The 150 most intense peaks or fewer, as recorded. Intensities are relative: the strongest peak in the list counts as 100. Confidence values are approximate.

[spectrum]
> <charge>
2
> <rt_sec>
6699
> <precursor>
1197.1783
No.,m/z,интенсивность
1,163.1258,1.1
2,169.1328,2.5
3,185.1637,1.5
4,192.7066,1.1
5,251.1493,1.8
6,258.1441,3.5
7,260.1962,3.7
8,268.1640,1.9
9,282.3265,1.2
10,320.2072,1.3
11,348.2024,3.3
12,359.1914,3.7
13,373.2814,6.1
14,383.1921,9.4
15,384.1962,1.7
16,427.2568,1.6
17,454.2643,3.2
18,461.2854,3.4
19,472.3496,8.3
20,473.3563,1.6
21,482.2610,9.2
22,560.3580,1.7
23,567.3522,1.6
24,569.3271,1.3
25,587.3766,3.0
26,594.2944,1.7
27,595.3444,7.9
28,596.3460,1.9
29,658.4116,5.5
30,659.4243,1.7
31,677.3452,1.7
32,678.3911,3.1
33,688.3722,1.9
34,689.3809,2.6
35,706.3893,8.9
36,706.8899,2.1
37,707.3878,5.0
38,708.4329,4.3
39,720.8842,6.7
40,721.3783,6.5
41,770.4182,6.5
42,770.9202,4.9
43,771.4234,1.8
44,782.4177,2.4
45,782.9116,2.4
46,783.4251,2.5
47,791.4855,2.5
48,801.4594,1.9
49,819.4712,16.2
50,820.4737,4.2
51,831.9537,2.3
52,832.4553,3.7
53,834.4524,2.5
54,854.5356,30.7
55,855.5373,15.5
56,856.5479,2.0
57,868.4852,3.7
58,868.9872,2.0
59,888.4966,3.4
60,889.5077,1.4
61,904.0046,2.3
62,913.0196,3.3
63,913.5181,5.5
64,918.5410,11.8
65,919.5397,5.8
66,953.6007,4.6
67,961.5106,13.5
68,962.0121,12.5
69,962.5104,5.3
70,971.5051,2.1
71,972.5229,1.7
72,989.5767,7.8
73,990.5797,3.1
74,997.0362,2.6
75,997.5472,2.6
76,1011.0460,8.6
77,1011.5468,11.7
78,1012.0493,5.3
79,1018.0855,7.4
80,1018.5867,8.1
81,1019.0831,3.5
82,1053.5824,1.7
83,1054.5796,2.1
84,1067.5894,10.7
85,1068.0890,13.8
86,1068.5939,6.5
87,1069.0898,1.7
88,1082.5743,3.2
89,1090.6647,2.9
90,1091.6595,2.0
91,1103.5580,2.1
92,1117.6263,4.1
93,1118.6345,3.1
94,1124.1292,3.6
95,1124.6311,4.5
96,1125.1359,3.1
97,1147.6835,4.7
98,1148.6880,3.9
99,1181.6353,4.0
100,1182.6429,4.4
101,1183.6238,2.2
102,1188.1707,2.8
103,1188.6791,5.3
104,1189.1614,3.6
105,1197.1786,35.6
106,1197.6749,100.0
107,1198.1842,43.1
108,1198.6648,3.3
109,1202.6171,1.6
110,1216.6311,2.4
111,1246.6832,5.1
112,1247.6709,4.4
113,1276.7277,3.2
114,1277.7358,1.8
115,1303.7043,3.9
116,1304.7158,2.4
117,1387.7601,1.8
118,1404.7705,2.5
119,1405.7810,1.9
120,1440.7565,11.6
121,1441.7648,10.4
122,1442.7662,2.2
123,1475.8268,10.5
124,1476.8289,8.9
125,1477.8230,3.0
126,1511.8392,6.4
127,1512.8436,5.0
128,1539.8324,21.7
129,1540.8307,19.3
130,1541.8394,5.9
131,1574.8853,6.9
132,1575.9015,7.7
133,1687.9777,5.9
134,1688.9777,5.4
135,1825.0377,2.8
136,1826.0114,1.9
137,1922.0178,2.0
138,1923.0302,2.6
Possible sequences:
* SGLTPLHLVAQEGHVPVADVLIK (0.99)
Formula: C109H181N29O31
Error: -2.4 ppm
Matched intensity: 87%
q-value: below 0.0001
From protein: Ankyrin-1 (ANK1, P16157)
Species: Homo sapiens
Precursor neutral mass: 2392.342 Da
Peak annotations: y2 = 260.1962; y3 = 373.2814; y4 = 472.3496; y5 = 587.3766; y6 = 658.4116; y8 = 854.5356; y9 = 953.6007; y10 = 1090.6647; y11 = 1147.6835; y12 = 1276.7277; y13 = 1404.7705; y14 = 1475.8268; y15 = 1574.8853; y16 = 1687.9777; y17 = 1825.0377; y17++ = 913.0196; y19++ = 1018.0855; b3 = 258.1441; b4 = 359.1914; b6 = 569.3271; b7 = 706.3893; b8 = 819.4712; b9 = 918.5410; b10 = 989.5767; b11 = 1117.6263; b12 = 1246.6832; b13 = 1303.7043; b14 = 1440.7565; b14++ = 720.8842; b15 = 1539.8324; b15++ = 770.4182; b17++ = 868.4852; b18++ = 904.0046; b19 = 1922.0178; b19++ = 961.5106; b20++ = 1011.0460; b21++ = 1067.5894; b22++ = 1124.1292; y13-NH3 = 1387.7601; b7-H2O = 688.3722; b8-H2O = 801.4594; a7 = 678.3911; a15 = 1511.8392; prec-H2O++ = 1188.1707; prec-NH3++ = 1188.6791; prec++ = 1197.1786; internal LH = 251.1493; internal PVA = 268.1640; internal PLH = 348.2024; internal PVAD = 383.1921; internal PLHL = 461.2854; internal PVADV = 482.2610; internal PLHLV = 560.3580; internal PVADVL = 595.3444; internal PVAD M+1 = 384.1962; y4 M+1 = 473.3563; internal PVADVL M+1 = 596.3460; b7 M+1 = 707.3878; b15++ M+1 = 770.9202; b15++ M+2 = 771.4234; b8 M+1 = 820.4737; y8 M+1 = 855.5373; y8 M+2 = 856.5479; b17++ M+1 = 868.9872; y17++ M+1 = 913.5181; b9 M+1 = 919.5397; b19++ M+1 = 962.0121; b19++ M+2 = 962.5104; b10 M+1 = 990.5797; b20++ M+1 = 1011.5468; b20++ M+2 = 1012.0493; y19++ M+1 = 1018.5867; y19++ M+2 = 1019.0831; b21++ M+1 = 1068.0890; b21++ M+2 = 1068.5939; b21++ M+3 = 1069.0898; y10 M+1 = 1091.6595; b11 M+1 = 1118.6345; b22++ M+1 = 1124.6311; b22++ M+2 = 1125.1359; y11 M+1 = 1148.6880; prec++ M+1 = 1197.6749; prec++ M+2 = 1198.1842; y12 M+1 = 1277.7358; b13 M+1 = 1304.7158; y13 M+1 = 1405.7810; b14 M+1 = 1441.7648; b14 M+2 = 1442.7662; y14 M+1 = 1476.8289; y14 M+2 = 1477.8230; a15 M+1 = 1512.8436; b15 M+1 = 1540.8307; b15 M+2 = 1541.8394; y15 M+1 = 1575.9015; y16 M+1 = 1688.9777; b19 M+1 = 1923.0302

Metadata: organism=Homo sapiens. Proteins were subjected to digestion with trypsin. Measured on Orbitrap Fusion Lumos.